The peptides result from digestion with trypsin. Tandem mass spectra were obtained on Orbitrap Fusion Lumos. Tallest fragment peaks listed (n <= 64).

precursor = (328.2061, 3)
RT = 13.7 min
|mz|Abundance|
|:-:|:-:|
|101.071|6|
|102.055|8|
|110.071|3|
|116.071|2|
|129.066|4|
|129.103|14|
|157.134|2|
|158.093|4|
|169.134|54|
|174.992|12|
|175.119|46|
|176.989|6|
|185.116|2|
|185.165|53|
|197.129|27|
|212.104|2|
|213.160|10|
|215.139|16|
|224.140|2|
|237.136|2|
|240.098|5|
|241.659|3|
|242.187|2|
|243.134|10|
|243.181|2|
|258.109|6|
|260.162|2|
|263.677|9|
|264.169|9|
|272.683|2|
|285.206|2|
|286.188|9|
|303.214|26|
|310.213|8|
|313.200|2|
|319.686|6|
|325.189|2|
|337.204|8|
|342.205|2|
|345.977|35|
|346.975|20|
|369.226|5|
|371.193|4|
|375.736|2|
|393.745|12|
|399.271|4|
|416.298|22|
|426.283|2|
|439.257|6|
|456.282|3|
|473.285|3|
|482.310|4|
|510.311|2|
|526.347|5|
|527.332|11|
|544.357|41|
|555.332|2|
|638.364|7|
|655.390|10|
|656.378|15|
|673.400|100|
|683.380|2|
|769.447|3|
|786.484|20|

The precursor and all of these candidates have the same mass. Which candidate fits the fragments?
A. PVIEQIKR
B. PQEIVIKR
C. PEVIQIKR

A
The b and y ion matches total 12 for A, 3 for B and 6 for C.

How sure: 99%
Peaks accounted for:
| m/z | ion |
|---|---|
| 101.071 | imm. Q |
| 102.055 | imm. E |
| 158.093 | y1-NH3+ |
| 169.134 | a2+ |
| 175.119 | y1+ |
| 185.165 | int. VI-CO |
| 197.129 | b2+ |
| 213.160 | int. VI |
| 215.139 | int. IE-CO |
| 240.098 | int. EQ-H2O |
| 242.187 | int. IK |
| 243.134 | int. IE |
| 258.109 | int. EQ |
| 264.169 | y4-NH3++ |
| 272.683 | y4++ |
| 285.206 | y2-H2O+ |
| 286.188 | y2-NH3+ |
| 303.214 | y2+ |
| 310.213 | b3+ |
| 337.204 | y5++ |
| 342.205 | int. VIE |
| 371.193 | int. IEQ |
| 393.745 | y6++ |
| 399.271 | y3-NH3+ |
| 416.298 | y3+ |
| 439.257 | b4+ |
| 526.347 | y4-H2O+ |
| 527.332 | y4-NH3+ |
| 544.357 | y4+ |
| 655.390 | y5-H2O+ |
| 656.378 | y5-NH3+ |
| 673.400 | y5+ |
| 786.484 | y6+ |